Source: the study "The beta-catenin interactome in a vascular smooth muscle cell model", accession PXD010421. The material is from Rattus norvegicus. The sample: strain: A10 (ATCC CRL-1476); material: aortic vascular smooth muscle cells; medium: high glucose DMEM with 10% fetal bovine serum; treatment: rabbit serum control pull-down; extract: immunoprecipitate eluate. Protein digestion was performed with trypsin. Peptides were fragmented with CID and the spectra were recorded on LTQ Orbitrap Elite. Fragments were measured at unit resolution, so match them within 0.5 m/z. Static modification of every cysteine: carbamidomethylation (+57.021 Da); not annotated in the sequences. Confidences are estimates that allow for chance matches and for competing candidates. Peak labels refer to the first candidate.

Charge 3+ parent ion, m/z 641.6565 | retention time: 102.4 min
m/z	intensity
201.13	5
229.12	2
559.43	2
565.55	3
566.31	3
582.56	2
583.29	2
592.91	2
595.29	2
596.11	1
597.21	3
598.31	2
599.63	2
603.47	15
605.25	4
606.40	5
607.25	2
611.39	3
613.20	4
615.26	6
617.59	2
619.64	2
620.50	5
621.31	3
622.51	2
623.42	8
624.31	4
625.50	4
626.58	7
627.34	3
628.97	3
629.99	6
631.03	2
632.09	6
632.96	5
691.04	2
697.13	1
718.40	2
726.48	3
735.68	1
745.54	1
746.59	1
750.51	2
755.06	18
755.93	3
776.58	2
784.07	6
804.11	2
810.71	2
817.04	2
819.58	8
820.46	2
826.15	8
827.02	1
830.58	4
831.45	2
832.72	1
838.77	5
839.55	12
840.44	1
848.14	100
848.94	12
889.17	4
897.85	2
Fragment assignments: none
Proposed peptide: not identified
Neutral mass: 1921.948 Da